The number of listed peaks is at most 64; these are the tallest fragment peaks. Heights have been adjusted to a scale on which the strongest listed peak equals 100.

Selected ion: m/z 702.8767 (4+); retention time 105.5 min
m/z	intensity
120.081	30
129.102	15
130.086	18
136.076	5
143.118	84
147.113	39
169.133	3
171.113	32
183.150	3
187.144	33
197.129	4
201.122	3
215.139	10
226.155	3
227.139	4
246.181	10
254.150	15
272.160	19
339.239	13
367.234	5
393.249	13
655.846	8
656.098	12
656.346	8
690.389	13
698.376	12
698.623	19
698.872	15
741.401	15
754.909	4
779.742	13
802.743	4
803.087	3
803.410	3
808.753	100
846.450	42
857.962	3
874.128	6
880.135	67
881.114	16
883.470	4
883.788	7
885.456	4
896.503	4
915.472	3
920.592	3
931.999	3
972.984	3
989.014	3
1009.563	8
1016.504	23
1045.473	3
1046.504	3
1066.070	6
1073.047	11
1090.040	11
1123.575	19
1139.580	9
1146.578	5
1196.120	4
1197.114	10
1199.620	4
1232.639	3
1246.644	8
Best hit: GLTLSDDLERTVEERVNILFDFVK
Confidence in the match: fairly high, 90%
Close rivals: none found
Theoretical neutral mass: 2807.4705 Da
Share of listed intensity explained: 71%
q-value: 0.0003
Protein: Eukaryotic translation initiation factor 5 (Eif5, P59325)
Organism: Mus musculus
Precursor neutral mass: 2807.478 Da
Order not fixed by the main ion series: G1-L2, D7-V12, E14-D21
Fragment ions:
808.753 → y20^3+
143.118 → a2
880.135 → y22^3+
846.450 → y21^3+
147.113 → y1
187.144 → int(LT-CO)
171.113 → b2
120.081 → imm(F)
698.623 → precursor-NH3^4+
272.160 → b3
130.086 → y1-NH3
129.102 → y1-H2O
698.872 → precursor-NH3^4+ isotope
254.150 → b3-H2O
741.401 → y18^3+
690.389 → y11^2+
779.742 → y19^3+
393.249 → y3
698.376 → precursor-H2O^4+
215.139 → int(LT)
246.181 → y2
367.234 → b4-H2O
197.129 → y3^2+
1199.620 → b21-H2O^2+
754.909 → y12^2+
201.122 → int(LS)

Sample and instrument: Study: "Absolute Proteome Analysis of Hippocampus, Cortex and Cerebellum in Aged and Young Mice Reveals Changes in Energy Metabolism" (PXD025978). Sample source (organism): Mus musculus. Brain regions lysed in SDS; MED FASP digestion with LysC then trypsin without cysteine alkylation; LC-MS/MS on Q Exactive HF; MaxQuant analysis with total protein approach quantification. Experimental condition: strain: C57BL/10J; extract: SDS lysate, MED FASP LysC and trypsin digest. Cleaved with trypsin. These are HCD spectra acquired on Q Exactive HF.